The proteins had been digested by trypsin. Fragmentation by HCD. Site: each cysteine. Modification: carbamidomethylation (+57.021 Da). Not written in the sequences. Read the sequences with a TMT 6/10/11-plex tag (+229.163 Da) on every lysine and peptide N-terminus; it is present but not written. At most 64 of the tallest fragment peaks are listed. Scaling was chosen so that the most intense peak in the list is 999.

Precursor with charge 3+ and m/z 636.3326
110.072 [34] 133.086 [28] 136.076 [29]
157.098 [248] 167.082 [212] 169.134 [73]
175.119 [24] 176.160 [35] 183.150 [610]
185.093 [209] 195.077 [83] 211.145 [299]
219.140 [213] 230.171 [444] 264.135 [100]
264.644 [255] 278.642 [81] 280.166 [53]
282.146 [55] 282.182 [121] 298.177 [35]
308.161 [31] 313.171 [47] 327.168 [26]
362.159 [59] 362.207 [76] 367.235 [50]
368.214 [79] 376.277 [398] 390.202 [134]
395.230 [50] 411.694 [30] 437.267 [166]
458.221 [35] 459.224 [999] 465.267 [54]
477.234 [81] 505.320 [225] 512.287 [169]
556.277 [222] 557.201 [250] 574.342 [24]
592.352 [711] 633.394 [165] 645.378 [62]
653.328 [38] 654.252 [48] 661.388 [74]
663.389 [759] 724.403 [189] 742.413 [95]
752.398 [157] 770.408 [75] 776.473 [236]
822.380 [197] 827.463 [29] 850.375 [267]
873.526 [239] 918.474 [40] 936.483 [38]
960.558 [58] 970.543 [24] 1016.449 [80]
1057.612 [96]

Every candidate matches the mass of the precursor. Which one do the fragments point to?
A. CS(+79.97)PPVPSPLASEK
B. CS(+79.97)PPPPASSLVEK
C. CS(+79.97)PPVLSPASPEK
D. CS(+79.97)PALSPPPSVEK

Answer: A, CS(+79.97)PPVPSPLASEK. Matches (b and y ions) = 13 for A, 6 for B, 7 for C and 5 for D.

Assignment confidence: 99%
Marked peaks:
  376.277 y1
  505.320 y2
  592.352 y3
  663.389 y4
  776.473 y5
  873.526 y6
  437.267 y6^2+
  960.558 y7
  1057.612 y8
  390.202 b1
  557.201 b2
  654.252 b3
  850.375 b5
  574.342 y3-H2O
  645.378 y4-H2O
  459.224 b2-H3PO4
  556.277 b3-H3PO4
  653.328 b4-H3PO4
  752.398 b5-H3PO4
  936.483 b7-H3PO4
  1016.449 b7-H2O
  362.207 a1
  822.380 a5
  157.098 PS-CO internal
  167.082 PS-H2O internal
  183.150 PL-CO internal
  185.093 PS internal
  211.145 PL internal
  264.135 PSP-H2O internal
  280.166 SPL-H2O internal
  282.146 PSP internal
  282.182 PLA internal
  298.177 SPL internal
  395.230 PSPL internal
  230.171 tag ion